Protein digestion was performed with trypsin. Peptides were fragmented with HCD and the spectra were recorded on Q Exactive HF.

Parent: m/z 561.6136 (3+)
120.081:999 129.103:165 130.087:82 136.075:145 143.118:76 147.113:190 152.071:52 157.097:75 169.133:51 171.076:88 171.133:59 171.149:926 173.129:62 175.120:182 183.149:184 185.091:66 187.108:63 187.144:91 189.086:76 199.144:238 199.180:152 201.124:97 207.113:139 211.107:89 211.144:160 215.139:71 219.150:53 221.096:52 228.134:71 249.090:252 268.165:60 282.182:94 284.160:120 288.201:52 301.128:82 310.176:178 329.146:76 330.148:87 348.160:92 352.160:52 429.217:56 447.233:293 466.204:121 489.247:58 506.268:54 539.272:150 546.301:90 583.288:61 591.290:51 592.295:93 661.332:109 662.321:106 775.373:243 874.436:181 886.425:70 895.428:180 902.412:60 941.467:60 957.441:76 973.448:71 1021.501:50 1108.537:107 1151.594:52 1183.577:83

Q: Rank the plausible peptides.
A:
1. M[Oxidation]TVVQSFVNDVHYK 0.99

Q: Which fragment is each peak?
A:
imm(F)	120.08
y1-H2O	129.10
y1-NH3	130.09
imm(Y)	136.08
y1	147.11
b2-CH4SO	185.09
a2	221.10
b2	249.09
b3-CH4SO	284.16
y2	310.18
internal VND	329.15
b3-H2O	330.15
b3	348.16
internal DVH	352.16
b4-H2O	429.22
b4	447.23
internal NDVH	466.20
y4	546.30
y5	661.33
b6	662.32
y6	775.37
y7	874.44
y8	1021.50
y9	1108.54

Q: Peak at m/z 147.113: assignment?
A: The peak at m/z 147.113 is assigned to y1, which represents the last residue (K), charge 1+.

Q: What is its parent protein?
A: Calcium-transporting ATPase (mca-3, O76832, Caenorhabditis elegans), residues 442 to 455.